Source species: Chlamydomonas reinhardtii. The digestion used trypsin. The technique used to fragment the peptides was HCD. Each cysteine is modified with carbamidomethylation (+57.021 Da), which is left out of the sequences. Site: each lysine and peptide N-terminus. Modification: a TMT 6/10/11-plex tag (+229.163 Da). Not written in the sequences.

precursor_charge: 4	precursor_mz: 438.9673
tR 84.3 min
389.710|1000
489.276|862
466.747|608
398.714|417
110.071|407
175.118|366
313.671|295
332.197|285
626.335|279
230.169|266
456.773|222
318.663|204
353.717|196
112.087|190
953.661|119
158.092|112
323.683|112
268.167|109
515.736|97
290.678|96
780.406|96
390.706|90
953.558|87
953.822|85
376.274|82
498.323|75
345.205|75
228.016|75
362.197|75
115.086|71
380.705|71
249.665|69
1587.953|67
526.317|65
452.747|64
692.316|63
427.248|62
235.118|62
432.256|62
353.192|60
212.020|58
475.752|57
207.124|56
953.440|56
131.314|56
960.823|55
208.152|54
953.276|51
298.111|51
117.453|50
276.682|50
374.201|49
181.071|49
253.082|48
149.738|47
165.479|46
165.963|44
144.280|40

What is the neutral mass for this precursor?
M = (m/z − 1.00728) × 4 = 1751.840 Da.

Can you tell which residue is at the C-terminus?
Arginine, R.

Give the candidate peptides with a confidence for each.
  RGHT[Phospho]DPGPHGSGIR	99%

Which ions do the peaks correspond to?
{"110.071": "immonium H", "112.087": "immonium R-NH3", "158.092": "y1-NH3", "175.118": "y1", "207.124": "internal-PH-CO", "230.169": "tag ion", "235.118": "internal-PH", "290.678": "b3^2", "313.671": "y6^2", "332.197": "b4-H3PO4^2", "353.192": "y7-H2O^2", "362.197": "y7^2", "389.710": "b5-H3PO4^2", "390.706": "y8^2", "432.256": "y4", "466.747": "b7-H3PO4^2", "489.276": "y5", "515.736": "b7^2", "626.335": "y6", "780.406": "y8"}

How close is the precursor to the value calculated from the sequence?
Against the calculated m/z of 438.9678, the error is -1.1 ppm.

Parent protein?
Uncharacterized protein (CHLRE_03g206700v5, A0A2K3DZ22), residues 996 to 1009.

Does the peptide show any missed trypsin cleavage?
Cleavage did not occur after R1; the total is 1.